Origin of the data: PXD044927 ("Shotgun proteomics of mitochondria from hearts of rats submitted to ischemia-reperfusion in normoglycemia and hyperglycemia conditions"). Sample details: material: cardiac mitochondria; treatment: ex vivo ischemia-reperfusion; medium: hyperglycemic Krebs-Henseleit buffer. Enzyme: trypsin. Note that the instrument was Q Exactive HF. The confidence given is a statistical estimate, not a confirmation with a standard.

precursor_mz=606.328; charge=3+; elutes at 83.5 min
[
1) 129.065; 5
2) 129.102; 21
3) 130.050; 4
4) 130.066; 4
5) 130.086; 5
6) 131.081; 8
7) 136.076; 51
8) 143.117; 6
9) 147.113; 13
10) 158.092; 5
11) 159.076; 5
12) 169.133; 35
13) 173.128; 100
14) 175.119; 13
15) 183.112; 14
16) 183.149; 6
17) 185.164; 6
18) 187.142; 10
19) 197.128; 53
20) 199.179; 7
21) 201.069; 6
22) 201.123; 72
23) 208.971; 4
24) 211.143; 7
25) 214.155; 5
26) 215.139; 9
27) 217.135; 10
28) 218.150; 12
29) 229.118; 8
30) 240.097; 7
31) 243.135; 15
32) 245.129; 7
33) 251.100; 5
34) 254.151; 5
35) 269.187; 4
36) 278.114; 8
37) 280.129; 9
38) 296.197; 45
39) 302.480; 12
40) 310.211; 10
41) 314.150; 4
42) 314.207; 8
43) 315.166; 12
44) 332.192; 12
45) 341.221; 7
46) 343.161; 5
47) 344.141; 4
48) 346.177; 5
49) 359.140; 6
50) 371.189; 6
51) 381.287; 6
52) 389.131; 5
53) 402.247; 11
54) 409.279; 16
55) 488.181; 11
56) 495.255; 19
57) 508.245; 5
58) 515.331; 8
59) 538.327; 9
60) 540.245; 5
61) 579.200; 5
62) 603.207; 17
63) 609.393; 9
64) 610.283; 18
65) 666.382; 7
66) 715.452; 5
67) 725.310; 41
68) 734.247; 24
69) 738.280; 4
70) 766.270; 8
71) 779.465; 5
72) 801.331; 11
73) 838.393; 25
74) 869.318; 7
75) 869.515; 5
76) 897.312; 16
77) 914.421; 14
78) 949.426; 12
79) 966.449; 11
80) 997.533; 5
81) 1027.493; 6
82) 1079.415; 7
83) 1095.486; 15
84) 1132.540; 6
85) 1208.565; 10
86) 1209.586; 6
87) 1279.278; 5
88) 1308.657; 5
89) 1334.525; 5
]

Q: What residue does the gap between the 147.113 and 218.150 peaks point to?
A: A gap of 71.037 fits alanine (A), residue mass 71.037.

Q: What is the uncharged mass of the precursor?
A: The value is 1815.962 Da, the product of (m/z − 1.00728) and 3.

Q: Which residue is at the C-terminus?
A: Lysine [K].

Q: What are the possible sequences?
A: SLLPVVLEQLDDYNAK
Estimated probability: 0.99

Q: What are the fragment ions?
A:
mz,ion
129.102,y1-18
130.086,y1-17
136.076,imm. Y
147.113,y1
169.133,int. PV-28
173.128,a2
183.112,b2-18
183.149,int. LP-28
197.128,int. PV
201.123,b2
211.143,int. LP
215.139,int. LE-28
218.150,y2
229.118,int. LD
243.135,int. LE
278.114,int. YN
296.197,b3-18
310.211,int. LPV
314.207,b3
315.166,y3-17
332.192,y3
371.189,int. LEQ
409.279,int. LPVV
495.255,y4
609.393,b6
610.283,y5
666.382,int. PVVLEQ
725.310,y6
838.393,y7
949.426,y8-17
966.449,y8
1095.486,y9

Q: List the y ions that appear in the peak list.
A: y1, y2, y3, y4, y5, y6, y7, y8 and y9.

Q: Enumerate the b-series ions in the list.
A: b2, b3 and b6.

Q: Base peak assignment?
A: The m/z 173.128 peak is a2, meaning the first 2 residues (SL), charge 1+, minus CO.